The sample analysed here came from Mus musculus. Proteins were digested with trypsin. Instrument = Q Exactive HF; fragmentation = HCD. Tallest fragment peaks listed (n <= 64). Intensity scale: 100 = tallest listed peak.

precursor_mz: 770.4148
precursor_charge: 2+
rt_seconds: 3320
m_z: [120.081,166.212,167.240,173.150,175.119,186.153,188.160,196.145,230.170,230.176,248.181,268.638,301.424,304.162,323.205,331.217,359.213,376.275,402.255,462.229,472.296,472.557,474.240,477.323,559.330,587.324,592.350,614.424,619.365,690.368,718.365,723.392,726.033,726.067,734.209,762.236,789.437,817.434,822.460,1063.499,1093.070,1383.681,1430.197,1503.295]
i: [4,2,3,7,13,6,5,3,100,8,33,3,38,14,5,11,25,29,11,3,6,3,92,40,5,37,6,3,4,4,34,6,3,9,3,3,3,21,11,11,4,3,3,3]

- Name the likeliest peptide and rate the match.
  (tmt)-EDIMVMDTK(tmt)
ID confidence: very strong

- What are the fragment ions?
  {"y1": 376.275, "y2": 477.323, "y3": 592.350, "y4": 723.392, "y5": 822.460, "b1": 359.213, "b2": 474.240, "b3": 587.324, "b4": 718.365, "b5": 817.434, "b7": 1063.499, "a1": 331.217, "a3": 559.330, "a4": 690.368, "a5": 789.437, "tag ion": 230.170}

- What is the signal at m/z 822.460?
  mz=822.460; ion=y5; description=the last 5 residues (VMDTK), charge 1+